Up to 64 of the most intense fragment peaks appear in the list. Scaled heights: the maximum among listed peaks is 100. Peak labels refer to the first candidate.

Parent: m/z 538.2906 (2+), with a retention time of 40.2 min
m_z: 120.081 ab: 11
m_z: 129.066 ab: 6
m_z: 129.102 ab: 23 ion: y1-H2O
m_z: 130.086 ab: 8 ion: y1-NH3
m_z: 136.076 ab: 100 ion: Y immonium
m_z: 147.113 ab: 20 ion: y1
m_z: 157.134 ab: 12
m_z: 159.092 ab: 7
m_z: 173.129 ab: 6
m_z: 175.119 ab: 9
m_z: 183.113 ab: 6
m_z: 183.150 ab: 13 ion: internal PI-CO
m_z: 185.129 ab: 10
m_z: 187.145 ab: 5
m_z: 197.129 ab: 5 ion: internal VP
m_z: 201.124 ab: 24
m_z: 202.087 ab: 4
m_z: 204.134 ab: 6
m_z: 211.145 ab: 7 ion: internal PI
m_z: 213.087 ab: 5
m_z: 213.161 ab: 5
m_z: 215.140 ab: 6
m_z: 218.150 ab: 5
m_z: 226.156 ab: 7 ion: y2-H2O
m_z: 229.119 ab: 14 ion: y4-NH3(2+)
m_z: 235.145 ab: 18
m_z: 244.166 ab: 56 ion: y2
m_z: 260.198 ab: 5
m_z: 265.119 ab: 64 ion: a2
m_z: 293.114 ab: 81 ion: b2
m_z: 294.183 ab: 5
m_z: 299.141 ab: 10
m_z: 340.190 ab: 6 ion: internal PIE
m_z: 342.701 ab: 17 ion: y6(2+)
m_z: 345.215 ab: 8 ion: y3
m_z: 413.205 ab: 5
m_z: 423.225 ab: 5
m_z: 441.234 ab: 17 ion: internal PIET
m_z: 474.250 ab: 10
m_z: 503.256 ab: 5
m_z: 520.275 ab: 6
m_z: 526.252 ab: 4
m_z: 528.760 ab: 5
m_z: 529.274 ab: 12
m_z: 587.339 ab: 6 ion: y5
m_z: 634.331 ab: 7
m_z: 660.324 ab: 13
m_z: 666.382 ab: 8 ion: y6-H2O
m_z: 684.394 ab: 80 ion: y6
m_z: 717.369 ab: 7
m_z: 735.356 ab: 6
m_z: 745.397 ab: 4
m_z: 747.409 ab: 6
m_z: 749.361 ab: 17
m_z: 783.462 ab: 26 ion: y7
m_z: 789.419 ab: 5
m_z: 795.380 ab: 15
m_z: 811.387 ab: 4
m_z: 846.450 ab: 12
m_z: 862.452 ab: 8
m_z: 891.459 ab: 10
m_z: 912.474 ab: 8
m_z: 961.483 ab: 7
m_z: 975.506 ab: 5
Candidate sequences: {"YEVPIETPK": 0.99}
Calculated mass: 1074.5597 Da; Backbone bonds with an ion: 6 of 8; Order taken from the database: Y1-E2, I5-E6

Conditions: Proteins were digested with trypsin. These spectra were measured on Orbitrap Fusion Lumos.